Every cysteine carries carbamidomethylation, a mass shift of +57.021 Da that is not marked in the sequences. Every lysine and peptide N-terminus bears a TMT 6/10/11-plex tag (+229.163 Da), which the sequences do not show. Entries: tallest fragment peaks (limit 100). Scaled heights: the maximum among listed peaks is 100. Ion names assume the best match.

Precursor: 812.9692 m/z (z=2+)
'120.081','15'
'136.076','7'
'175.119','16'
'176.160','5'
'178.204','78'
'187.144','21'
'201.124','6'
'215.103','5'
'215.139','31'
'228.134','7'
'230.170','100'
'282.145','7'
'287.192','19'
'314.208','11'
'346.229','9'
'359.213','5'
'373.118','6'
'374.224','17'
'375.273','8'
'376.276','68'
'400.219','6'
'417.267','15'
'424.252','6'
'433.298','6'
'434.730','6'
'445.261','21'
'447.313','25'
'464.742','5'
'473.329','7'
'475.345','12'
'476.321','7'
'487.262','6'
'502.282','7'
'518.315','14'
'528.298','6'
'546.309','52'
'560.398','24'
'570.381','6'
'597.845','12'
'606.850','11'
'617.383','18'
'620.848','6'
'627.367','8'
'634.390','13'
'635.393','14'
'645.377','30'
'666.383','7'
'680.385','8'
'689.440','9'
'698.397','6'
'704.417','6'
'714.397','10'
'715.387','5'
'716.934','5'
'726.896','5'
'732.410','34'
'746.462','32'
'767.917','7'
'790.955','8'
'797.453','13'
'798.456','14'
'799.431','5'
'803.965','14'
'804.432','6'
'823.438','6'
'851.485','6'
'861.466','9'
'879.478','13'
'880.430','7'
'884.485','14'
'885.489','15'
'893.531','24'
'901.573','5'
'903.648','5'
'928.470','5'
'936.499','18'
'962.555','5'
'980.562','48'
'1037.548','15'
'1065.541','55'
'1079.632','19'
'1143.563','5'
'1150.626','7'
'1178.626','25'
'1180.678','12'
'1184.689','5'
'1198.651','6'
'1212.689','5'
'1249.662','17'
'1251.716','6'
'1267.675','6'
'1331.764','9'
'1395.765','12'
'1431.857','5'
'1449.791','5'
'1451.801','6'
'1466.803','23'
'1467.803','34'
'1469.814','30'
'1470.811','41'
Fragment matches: {"376.28": "y1", "447.31": "y2", "560.40": "y3", "689.44": "y4", "746.46": "y5", "893.53": "y6", "980.56": "y7", "1079.63": "y8", "1180.68": "y9", "1251.72": "y10", "287.19": "b1", "374.22": "b2", "445.26": "b3", "546.31": "b4", "645.38": "b5", "732.41": "b6", "879.48": "b7", "936.50": "b8", "1065.54": "b9", "1178.63": "b10", "1249.66": "b11", "962.56": "y7-H2O", "528.30": "b4-H2O", "627.37": "b5-H2O", "714.40": "b6-H2O", "861.47": "b7-H2O", "346.23": "a2", "417.27": "a3", "518.32": "a4", "617.38": "a5", "704.42": "a6", "851.49": "a7", "1037.55": "a9", "1150.63": "a10", "803.97": "precursor-H2O^2+", "201.12": "int(TV)", "120.08": "imm(F)", "230.17": "tag ion"}
Sequence: GSATVSFGELAK, near certain
Formula: C67[13C]8H123N15[15N]2O22
Calculated monoisotopic mass: 1623.9238 Da
Precursor error: +0.0 ppm
Bond coverage: 11 of 11
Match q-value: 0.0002
Source protein: Arginine-hydroxylase NDUFAF5, mitochondrial (Ndufaf5, A2APY7)
Protein positions: 322-333
Organism: Mus musculus
Residues the ladder does not order: none

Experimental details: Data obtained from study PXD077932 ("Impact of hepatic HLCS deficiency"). organism=Mus musculus. Sample details: run type: fraction series; material: liver; genotype: Hlcs floxed; time: 24 h fasted; tmt mix: eGFP-injected control and iCre-injected Hlcs liver knockout; fraction: 6. Protease for the digest: trypsin. Measured on Orbitrap Fusion Lumos (HCD).